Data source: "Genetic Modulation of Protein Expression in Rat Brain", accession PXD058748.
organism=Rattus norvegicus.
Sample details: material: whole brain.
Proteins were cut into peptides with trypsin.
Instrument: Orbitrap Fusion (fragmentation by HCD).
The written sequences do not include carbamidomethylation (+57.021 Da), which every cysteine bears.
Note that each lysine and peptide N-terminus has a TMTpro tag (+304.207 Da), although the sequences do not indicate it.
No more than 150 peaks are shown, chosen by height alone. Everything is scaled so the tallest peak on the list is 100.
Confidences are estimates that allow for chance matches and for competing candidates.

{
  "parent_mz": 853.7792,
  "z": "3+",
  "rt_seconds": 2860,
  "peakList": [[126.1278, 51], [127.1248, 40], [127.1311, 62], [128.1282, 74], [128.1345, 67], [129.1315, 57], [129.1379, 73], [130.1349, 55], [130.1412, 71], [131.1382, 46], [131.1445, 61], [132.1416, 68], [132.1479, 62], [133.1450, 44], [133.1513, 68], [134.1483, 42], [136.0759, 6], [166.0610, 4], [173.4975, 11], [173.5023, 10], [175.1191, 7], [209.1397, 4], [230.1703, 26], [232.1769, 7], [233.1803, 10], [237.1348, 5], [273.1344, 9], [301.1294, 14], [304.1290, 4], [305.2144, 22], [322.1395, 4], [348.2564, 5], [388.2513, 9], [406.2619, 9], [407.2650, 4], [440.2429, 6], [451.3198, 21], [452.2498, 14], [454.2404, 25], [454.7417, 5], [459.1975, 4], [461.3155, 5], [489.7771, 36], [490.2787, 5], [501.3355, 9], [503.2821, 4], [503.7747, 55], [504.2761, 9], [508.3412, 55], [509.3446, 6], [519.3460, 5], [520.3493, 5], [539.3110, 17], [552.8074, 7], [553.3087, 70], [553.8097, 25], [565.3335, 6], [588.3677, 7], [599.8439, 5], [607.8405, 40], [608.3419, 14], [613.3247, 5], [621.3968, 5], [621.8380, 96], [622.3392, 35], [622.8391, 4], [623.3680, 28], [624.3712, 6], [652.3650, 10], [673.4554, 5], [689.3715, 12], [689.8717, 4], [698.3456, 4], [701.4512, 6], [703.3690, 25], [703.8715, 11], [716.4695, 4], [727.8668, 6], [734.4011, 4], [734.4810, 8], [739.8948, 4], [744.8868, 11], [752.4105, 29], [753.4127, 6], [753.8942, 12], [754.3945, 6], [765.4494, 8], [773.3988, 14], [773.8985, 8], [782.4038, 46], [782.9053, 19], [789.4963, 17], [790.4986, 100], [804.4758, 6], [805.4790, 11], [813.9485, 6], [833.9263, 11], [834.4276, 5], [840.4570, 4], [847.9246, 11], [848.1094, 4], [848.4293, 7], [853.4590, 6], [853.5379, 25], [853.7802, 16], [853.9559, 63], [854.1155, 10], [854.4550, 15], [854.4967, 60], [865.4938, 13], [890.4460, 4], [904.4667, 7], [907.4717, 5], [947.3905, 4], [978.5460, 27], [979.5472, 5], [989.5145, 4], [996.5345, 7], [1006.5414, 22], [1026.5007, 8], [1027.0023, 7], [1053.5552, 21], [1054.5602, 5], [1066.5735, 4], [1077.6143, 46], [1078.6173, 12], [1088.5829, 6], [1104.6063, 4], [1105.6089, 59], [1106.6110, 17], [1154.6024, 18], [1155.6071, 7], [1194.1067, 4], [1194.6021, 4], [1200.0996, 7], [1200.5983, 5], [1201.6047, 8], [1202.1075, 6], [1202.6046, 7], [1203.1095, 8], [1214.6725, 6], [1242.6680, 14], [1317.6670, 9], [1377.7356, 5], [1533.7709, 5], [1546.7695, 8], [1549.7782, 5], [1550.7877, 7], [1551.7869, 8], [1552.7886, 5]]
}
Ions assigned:
reporter ion 126.1278
reporter ion 127.1248
reporter ion 127.1311
reporter ion 128.1282
reporter ion 128.1345
reporter ion 129.1315
reporter ion 129.1379
reporter ion 130.1349
reporter ion 130.1412
reporter ion 131.1382
reporter ion 131.1445
reporter ion 132.1416
reporter ion 132.1479
reporter ion 133.1450
reporter ion 133.1513
reporter ion 134.1483
Imm-Y 136.0759
internal VH-CO 209.1397
internal VH 237.1348
internal HY-CO 273.1344
internal HY 301.1294
internal YTG-H2O 304.1290
whole tag 305.2144
internal YTG 322.1395
y1 451.3198
b5++ 454.2404
b5++ isotope 454.7417
internal HYTG 459.1975
b1 461.3155
b6++ 503.7747
b6++ isotope 504.2761
y2 508.3412
y2 isotope 509.3446
b7++ 553.3087
b7++ isotope 553.8097
b8-NH3++ 613.3247
b8++ 621.8380
b8++ isotope 622.3392
b8++ 2nd isotope 622.8391
y3 623.3680
y3 isotope 624.3712
b9++ 703.3690
b9++ isotope 703.8715
y10++ 727.8668
y4-H2O 734.4011
b10-H2O++ 744.8868
y4 752.4105
y4 isotope 753.4127
b10++ 753.8942
b10++ isotope 754.3945
b11-H2O++ 773.3988
b11-H2O++ isotope 773.8985
b11++ 782.4038
b11++ isotope 782.9053
b12++ 847.9246
b12++ isotope 848.4293
precursor+++ 853.7802
precursor+++ isotope 854.1155
precursor+++ 2nd isotope 854.4550
y5 865.4938
b5-NH3 890.4460
b13++ 904.4667
b5 907.4717
a6 978.5460
a6 isotope 979.5472
b6-NH3 989.5145
y6 996.5345
b6 1006.5414
b15++ 1026.5007
b15++ isotope 1027.0023
y7 1053.5552
y7 isotope 1054.5602
a7 1077.6143
a7 isotope 1078.6173
b7-NH3 1088.5829
b7 1105.6089
b7 isotope 1106.6110
y8 1154.6024
y8 isotope 1155.6071
a8 1214.6725
b8 1242.6680
y9 1317.6670
b11-NH3 1546.7695
Sequence: RGQTCVVHYTGMLEDGK
Match confidence: 0.99
Lower-ranked matches: none
Elemental formula: C97[13C]14H181N27[15N]4O33S2
Error: -2.8 ppm
Explained intensity: 73%
Observed mass: 2558.316 Da
Residues the ladder does not order: G2-C5